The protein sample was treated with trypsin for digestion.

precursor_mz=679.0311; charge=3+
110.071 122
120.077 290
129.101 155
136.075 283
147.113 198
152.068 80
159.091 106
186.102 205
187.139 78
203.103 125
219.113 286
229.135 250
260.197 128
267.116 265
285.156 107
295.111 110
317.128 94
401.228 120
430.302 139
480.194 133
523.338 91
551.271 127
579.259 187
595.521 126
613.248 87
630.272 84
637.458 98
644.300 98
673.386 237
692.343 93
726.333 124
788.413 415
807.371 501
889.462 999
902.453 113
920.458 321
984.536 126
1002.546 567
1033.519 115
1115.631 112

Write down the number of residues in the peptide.
It has 18 residues.

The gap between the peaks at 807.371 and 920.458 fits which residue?
The peaks are 113.087 apart, matching leucine or isoleucine (L/I) with residue mass 113.084.

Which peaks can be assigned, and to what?
y1 = 147.113 | y2 = 260.197 | y4 = 430.302 | y6 = 673.386 | y7 = 788.413 | y8 = 889.462 | y9 = 1002.546 | y10 = 1115.631 | b2 = 295.111 | b4 = 480.194 | b5 = 579.259 | b6 = 692.343 | b7 = 807.371 | b8 = 920.458 | y1-H2O = 129.101 | y9-H2O = 984.536 | a2 = 267.116 | GQV internal = 285.156 | MGQ internal = 317.128 | Y immonium = 136.075

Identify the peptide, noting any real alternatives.
1. YMGQVLDILLTDNEGIIK | 99%

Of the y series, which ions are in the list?
y1, y2, y4, y6, y7, y8, y9 and y10.

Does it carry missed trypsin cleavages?
No, none.

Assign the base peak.
m/z 889.462 is identified as y8, representing the last 8 residues (TDNEGIIK), charge 1+.

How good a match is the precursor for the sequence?
Calc. m/z 679.0309, error +0.4 ppm.